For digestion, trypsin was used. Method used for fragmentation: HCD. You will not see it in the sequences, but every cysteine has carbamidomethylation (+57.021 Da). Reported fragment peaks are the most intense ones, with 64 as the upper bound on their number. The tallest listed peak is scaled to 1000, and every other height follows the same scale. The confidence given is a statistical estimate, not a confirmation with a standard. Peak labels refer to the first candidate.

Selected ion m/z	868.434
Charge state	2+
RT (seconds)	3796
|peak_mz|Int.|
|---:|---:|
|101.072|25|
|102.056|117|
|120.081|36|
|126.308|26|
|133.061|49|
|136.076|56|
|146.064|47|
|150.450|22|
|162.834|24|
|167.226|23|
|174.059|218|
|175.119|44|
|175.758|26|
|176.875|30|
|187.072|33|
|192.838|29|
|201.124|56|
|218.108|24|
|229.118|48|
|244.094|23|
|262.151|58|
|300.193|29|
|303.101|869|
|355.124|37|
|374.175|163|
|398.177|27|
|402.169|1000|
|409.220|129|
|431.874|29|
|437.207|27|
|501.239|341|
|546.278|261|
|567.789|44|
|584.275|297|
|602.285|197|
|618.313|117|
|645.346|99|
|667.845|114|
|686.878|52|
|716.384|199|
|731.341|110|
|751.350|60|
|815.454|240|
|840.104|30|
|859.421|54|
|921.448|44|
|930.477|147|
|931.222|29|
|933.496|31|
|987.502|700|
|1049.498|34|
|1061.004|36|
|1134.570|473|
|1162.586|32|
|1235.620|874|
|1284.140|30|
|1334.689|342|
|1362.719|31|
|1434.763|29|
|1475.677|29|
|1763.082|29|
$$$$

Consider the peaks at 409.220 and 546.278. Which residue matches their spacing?
The observed gap, 137.058, agrees with the residue mass of histidine (H), 137.059.

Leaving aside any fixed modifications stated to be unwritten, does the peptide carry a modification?
Yes, as follows: acetylation on the N-terminus.

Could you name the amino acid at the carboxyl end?
Arginine, R.

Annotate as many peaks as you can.
| m/z | ion |
|---|---|
| 102.056 | imm. E |
| 120.081 | imm. F |
| 146.064 | a1 |
| 174.059 | b1 |
| 175.119 | y1 |
| 201.124 | int VT |
| 229.118 | int EV |
| 262.151 | y2 |
| 300.193 | int VVT |
| 303.101 | b2 |
| 374.175 | a3 |
| 402.169 | b3 |
| 409.220 | y3 |
| 501.239 | b4 |
| 546.278 | y4 |
| 567.789 | y10++ |
| 584.275 | b5-H2O |
| 602.285 | b5 |
| 618.313 | y11++ |
| 645.346 | y5 |
| 667.845 | y12++ |
| 716.384 | y6 |
| 731.341 | b6-H2O |
| 815.454 | y7 |
| 859.421 | precursor-H2O++ |
| 930.477 | y8 |
| 987.502 | y9 |
| 1134.570 | y10 |
| 1235.620 | y11 |
| 1334.689 | y12 |

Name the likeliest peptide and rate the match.
[+42.0106]-MEVVTFGDVAVHFSR
Estimated confidence: 99%
Other possibilities: none in contention